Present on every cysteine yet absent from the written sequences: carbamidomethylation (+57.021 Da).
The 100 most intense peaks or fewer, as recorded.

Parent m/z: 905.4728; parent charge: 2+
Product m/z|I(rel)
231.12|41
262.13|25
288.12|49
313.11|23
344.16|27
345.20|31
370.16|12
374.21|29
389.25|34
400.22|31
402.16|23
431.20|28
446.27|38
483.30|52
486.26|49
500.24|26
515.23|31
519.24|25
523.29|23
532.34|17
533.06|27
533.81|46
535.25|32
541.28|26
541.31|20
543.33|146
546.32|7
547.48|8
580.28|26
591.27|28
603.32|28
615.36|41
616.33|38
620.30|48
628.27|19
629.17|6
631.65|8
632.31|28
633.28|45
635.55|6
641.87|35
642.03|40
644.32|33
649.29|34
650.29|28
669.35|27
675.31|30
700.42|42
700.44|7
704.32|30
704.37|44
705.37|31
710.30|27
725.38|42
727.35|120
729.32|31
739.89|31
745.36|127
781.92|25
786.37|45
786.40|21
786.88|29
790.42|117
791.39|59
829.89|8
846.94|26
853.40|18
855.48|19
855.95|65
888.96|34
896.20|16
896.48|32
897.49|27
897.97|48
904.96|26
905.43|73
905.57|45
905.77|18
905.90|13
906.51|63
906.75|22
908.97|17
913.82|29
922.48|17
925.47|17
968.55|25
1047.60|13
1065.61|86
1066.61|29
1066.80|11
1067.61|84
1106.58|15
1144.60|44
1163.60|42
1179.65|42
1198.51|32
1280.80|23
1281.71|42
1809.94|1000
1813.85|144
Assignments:
389.25  y3+ +TIR
446.27  y4+ +G
543.33  y5+ +P
855.48  y8+ +D[-18.0106]SK
968.55  y9+ +I
1065.61  y10+ +P
1179.65  y11+ +N
790.42  y15++
855.95  y16++ +M
231.12  b2+ +VM
745.36  b7+
1047.60  y10-H2O+
725.38  y14-NH3++
781.92  y15-NH3++
846.94  y16-H2O++
727.35  b7-H2O+
896.48  prec-H2O++
431.20  int. MLGE
523.29  int. PID[-18.0106]SK
1066.61  y10+ isotope
Candidates, best first:
1) VMLGETNPID[-18.0106]SKPGTIR [60%]
2) VMLGETNPIDS[-18.0106]KPGTIR [30%]
These differ only in where the modification sits.
Measured neutral mass: 1808.931 Da

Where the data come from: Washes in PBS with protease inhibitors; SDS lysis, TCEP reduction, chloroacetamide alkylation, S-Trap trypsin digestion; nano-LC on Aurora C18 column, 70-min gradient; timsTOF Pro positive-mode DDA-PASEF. The sample: extract: PBS wash with protease inhibitors. Peptides were produced with trypsin as the protease. Analysis was carried out on timsTOF Pro.